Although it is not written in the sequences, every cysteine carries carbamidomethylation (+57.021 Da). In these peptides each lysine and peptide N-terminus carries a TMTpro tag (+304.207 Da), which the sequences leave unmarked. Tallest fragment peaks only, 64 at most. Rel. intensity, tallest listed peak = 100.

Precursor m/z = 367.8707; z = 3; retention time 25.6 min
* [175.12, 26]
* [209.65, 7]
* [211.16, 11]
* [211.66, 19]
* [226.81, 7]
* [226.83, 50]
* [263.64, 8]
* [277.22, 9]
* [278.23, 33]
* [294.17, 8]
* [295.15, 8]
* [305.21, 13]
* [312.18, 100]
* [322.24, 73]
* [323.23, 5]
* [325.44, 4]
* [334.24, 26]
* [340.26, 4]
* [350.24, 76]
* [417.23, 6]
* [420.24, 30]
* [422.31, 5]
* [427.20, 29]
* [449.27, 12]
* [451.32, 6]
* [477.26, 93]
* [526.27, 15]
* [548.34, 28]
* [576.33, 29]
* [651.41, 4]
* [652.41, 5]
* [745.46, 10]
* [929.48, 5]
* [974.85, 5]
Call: DGVVDHR
Confidence: firm, 99%
Calculated mass: 1100.5899 Da; Precursor mass error: +0.3 ppm; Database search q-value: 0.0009; Organism: Bdellovibrio bacteriovorus
What each peak is:
312.18: y2
477.26: b2
420.24: b1
427.20: y3
576.33: b3
548.34: a3
175.12: y1
526.27: y4
305.21: whole tag
449.27: a2
263.64: y4++
295.15: y2-NH3
294.17: y2-H2O

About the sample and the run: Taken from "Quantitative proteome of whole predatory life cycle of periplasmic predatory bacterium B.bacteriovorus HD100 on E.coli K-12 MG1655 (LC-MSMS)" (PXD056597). The sample originates from Bdellovibrio bacteriovorus HD100. Proteins were proteolysed with trypsin. What were the spectra measured on? Orbitrap Fusion Lumos.